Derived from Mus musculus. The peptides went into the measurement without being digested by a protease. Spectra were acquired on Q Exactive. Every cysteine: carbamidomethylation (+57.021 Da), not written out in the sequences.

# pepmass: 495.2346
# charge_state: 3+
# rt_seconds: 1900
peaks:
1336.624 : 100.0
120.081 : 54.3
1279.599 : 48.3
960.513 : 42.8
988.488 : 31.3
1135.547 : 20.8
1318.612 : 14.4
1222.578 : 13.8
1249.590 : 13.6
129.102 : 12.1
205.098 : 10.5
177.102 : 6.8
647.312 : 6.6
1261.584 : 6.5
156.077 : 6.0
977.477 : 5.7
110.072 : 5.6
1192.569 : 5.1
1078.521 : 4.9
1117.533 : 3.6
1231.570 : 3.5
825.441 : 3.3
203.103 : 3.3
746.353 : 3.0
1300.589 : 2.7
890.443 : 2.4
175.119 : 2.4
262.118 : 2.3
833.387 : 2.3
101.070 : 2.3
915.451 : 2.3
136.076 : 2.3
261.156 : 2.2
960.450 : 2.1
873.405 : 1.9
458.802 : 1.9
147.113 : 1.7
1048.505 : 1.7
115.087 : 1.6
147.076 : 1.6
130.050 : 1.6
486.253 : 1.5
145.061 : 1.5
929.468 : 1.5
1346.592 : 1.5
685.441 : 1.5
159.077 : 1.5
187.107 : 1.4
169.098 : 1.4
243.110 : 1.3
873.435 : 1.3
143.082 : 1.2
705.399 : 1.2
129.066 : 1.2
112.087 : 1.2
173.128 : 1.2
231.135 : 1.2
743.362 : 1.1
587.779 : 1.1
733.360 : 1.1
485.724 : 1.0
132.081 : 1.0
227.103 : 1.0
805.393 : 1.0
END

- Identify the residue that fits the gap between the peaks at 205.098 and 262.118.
  The interval measures 57.020 and matches glycine (G), residue mass 57.021.

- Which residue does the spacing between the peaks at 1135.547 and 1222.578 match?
  Spacing 87.031 -> serine (S), residue mass 87.032.

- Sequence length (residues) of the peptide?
  15 residues in total.

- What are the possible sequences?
  1. FGGSGTSSRPSSNRS - very strong

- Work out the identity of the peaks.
  647.312 y6, 890.443 y8, 977.477 y9, 1078.521 y10, 1135.547 y11, 1222.578 y12, 1279.599 y13, 1336.624 y14, 205.098 b2, 262.118 b3, 960.450 y9-NH3, 1117.533 y11-H2O, 1261.584 y13-H2O, 1318.612 y14-H2O, 177.102 a2, 145.061 int(GS), 159.077 int(GT), 112.087 immonium R-NH3, 120.081 immonium F

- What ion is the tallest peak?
  Ion y14 is the peak at m/z 1336.624: the last 14 residues (GGSGTSSRPSSNRS), charge 1+.

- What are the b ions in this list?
  b2 and b3.

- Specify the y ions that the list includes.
  y6, y8, y9, y10, y11, y12, y13 and y14.

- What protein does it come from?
  Vimentin (Vim, P20152), residues 15 to 29.